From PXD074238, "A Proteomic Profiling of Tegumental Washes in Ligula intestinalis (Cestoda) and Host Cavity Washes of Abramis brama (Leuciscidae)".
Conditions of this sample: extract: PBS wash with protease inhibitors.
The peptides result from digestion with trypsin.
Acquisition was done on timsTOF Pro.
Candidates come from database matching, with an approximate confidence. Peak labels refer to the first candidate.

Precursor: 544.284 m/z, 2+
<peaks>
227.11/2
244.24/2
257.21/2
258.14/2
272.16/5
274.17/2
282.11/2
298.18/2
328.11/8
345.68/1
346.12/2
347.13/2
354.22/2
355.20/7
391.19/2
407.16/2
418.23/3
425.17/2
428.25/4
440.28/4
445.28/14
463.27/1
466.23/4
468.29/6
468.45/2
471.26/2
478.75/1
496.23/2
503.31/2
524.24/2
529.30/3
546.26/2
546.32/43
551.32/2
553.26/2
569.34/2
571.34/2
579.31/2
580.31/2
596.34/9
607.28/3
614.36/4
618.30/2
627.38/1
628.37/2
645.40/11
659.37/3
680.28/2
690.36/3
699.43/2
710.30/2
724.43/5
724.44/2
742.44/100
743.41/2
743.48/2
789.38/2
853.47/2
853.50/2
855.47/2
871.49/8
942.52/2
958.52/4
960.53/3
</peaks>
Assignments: 258.14 is y2-NH3; 272.16 is TGI internal; 298.18 is PVT internal; 328.11 is b3-H2O; 346.12 is b3; 355.20 is PVTG internal; 425.17 is b4-H2O; 428.25 is y4-NH3; 445.28 is y4; 524.24 is b5-H2O; 529.30 is y5-NH3; 546.32 is y5; 596.34 is PVTGIQ internal; 627.38 is y6-H2O; 628.37 is y6-NH3; 645.40 is y6; 724.44 is y7-H2O; 742.44 is y7; 853.47 is y8-H2O; 871.49 is y8; 958.52 is y9
ID: ESEPVTGIQK - 0.99
Mods: none | Molecular formula: C46H78N12O18 | Calculated mass: 1086.5557 Da | Intensity explained: 71% | Backbone bonds with an ion: 6 of 9 | Observed mass: 1086.553 Da | Order not fixed by the main ion series: G7-K10